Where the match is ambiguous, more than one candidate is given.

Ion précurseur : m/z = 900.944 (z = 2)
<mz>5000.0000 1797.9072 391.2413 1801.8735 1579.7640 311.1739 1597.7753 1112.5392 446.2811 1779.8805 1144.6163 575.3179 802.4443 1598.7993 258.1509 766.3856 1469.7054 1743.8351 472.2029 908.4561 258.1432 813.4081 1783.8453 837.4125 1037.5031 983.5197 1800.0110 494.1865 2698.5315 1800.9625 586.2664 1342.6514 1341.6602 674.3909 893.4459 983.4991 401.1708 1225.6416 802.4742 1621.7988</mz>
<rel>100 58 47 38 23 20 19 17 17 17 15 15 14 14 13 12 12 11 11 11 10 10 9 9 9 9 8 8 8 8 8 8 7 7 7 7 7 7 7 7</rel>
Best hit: (+57.02)-DIDANANDLQVESLAR
How sure: very weak
Competing matches: DID(+57.02)ANANDLQVESLAR (very weak); D(+57.02)IDANANDLQVESLAR (very weak)
Measured neutral mass: 1799.873 Da
What each peak is (top candidate):
258.1432	a2
401.1708	b3
446.2811	y4
472.2029	b4
575.3179	y5
674.3909	y6
802.4443	y7
1144.6163	y10

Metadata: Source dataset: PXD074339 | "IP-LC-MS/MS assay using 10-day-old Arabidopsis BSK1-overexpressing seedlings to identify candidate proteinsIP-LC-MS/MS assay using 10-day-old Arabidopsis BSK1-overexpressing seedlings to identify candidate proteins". The biological source of the sample is Arabidopsis thaliana. Conditions of this sample: material: seedlings; time: 10 days; extract: anti-GFP immunoprecipitation. Proteolytic enzyme: trypsin. The instrument was timsTOF Pro, and the fragmentation method was CID.